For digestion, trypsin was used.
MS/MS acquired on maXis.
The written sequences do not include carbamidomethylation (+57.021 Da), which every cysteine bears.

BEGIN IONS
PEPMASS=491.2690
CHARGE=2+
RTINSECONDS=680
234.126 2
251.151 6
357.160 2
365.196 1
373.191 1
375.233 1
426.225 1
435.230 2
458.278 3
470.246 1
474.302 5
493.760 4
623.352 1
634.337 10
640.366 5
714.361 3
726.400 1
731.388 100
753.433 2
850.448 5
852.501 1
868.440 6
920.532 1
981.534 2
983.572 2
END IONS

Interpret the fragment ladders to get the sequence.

The precursor ion at m/z 491.2690 carries charge 2+, so its neutral mass is 980.523 Da.

y ions in order from the C-terminus, measured from water plus a proton (19.018):
y 375.233: +356.215 = an open gap
y 474.302: +99.069 = V
y 634.337: +160.035 = C(+57.02)
y 731.388: +97.051 = P
y 868.440: +137.052 = H
Taking the last y ion from MH+ leaves 113.09 = L/I

That gives LHPCV<356.215>; these steps do not settle the rest. Mass does not tell L from I, so L stands for either.

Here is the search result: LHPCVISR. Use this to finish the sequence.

- ISR: calculated 356.217, observed 356.215
Its calculated mass is 980.523 Da, and the precursor gives 980.523.

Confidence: confident, 99%
Peak identities: 251.151 b2; 357.160 internal PCV; 373.191 internal CVI; 375.233 y3; 470.246 internal PCVI; 474.302 y4; 634.337 y5; 714.361 y6-NH3; 731.388 y6; 850.448 y7-H2O; 868.440 y7; 981.534 prec